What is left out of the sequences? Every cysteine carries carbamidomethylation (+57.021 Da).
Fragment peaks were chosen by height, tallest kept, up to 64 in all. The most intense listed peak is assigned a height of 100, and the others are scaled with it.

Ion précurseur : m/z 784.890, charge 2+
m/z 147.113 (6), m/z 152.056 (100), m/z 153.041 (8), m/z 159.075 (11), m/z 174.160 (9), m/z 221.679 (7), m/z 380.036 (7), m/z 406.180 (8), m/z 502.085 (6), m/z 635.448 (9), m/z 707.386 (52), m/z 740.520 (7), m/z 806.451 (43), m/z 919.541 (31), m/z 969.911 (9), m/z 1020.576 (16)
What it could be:
  TGETCTLVAQGYLR, strong
Calculated monoisotopic mass: 1567.7664 Da | Cleavages seen: 5 of 13 | Order not shown by the fragments: T1-G2, E3-C5, A9-R14
Peak identities: {"707.386": "y6", "806.451": "y7", "919.541": "y8", "1020.576": "y9", "159.075": "b2"}

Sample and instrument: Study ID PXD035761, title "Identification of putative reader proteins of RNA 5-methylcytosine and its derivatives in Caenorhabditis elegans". The sample was obtained from Caenorhabditis elegans. Recorded for this sample: material: whole worm lysate, RNA bait pulldown; time: gravid adult; medium: NGM plates with E. coli HB101. Digestion enzyme: trypsin. The measurements were made on Q Exactive. Fragment m/z values are singly charged equivalents where a charge could be assigned, and as recorded otherwise.